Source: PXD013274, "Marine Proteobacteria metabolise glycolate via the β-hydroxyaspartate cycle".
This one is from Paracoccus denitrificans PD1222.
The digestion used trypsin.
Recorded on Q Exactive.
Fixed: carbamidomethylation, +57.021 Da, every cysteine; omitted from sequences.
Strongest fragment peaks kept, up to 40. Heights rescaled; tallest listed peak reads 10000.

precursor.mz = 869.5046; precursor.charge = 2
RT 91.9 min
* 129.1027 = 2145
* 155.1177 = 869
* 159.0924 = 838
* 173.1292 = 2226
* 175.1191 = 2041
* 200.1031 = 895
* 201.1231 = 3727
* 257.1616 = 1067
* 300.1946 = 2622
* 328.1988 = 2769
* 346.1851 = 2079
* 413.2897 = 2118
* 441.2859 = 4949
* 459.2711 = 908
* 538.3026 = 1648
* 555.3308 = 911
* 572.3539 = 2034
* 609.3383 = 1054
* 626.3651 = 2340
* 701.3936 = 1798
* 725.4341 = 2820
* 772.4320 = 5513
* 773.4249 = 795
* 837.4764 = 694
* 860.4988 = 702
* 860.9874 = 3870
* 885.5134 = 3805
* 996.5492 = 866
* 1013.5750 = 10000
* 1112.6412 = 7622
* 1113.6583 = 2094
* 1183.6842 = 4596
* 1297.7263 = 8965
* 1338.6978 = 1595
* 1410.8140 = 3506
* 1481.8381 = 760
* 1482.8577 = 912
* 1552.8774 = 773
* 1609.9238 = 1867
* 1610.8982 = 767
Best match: KGAALNAVQIAELLGNR [99%]
PTMs: none; Mass error: +2.8 ppm; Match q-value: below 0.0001; From protein: Aspartate-semialdehyde dehydrogenase (asd, A1B5R5); Species: Paracoccus denitrificans; Stretches of unproven order: G15-N16
Ions assigned:
1013.5750	y9
1297.7263	y12
1112.6412	y10
772.4320	y7
441.2859	b5
1183.6842	y11
860.9874	precursor-NH3(2+)
885.5134	y8
1410.8140	y13
725.4341	b8
328.1988	b4
626.3651	b7
413.2897	a5
346.1851	y3
175.1191	y1
572.3539	y5
1609.9238	y16
701.3936	y6
538.3026	b6-NH3
257.1616	b3
609.3383	b7-NH3
555.3308	b6
459.2711	y4
200.1031	int GAA
996.5492	y9-NH3
1552.8774	y15
1481.8381	y14
860.4988	precursor-H2O(2+)